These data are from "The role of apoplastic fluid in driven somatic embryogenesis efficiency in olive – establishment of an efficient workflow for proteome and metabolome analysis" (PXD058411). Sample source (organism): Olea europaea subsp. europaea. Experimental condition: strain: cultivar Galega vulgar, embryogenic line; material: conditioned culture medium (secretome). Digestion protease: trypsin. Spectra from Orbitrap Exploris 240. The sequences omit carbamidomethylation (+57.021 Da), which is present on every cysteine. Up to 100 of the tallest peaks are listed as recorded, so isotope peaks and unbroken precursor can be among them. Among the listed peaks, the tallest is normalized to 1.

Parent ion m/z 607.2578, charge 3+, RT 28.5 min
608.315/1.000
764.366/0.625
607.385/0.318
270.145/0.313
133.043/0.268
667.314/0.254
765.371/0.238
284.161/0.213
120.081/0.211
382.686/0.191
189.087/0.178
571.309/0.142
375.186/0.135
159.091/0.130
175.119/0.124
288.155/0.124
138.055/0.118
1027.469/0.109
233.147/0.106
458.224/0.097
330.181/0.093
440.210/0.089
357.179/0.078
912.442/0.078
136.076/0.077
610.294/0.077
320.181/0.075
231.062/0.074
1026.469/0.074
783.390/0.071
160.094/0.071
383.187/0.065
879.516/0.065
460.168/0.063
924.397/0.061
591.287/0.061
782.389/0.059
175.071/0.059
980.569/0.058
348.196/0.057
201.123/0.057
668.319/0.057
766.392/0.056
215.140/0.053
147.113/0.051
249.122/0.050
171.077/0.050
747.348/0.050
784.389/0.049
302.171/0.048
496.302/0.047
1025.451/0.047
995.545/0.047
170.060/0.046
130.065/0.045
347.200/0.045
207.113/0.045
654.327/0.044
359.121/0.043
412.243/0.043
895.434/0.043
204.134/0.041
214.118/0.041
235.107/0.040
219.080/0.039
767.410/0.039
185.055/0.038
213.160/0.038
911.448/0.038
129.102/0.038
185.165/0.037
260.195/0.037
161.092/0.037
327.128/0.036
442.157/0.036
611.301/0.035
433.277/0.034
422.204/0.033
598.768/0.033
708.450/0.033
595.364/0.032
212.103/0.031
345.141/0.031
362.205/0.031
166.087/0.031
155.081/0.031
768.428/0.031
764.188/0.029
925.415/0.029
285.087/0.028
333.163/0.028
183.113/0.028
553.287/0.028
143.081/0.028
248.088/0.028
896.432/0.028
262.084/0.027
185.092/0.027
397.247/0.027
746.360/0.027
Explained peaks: 175.119 [y1 +R] | 610.294 [y5] | 667.314 [y6 +G] | 764.366 [y7 +P] | 382.686 [y7²⁺] | 924.397 [y8 +C] | 1025.451 [y9 +T] | 231.062 [b2 +DD] | 359.121 [b3 +Q] | 460.168 [b4 +T] | 746.360 [y7-H2O] | 747.348 [y7-NH3] | 442.157 [b4-H2O] | 212.103 [int(PGG)] | 327.128 [int(DQT-H2O)] | 345.141 [int(DQT)] | 120.081 [F immonium] | 133.043 [C(cam) immonium] | 136.076 [Y immonium] | 383.187 [y7²⁺ iso1] | 611.301 [y5 iso1] | 668.319 [y6 iso1] | 765.371 [y7 iso1]
Match: DDQTSTFTCPGGTNYR, probability 0.99
Modifications: only the fixed ones | Molecular formula: C74H110N22O30S | Monoisotopic mass: 1818.7479 Da | Precursor error: +2.0 ppm | Matched intensity: 32% | Order taken from the database: S5-F7, G12-Y15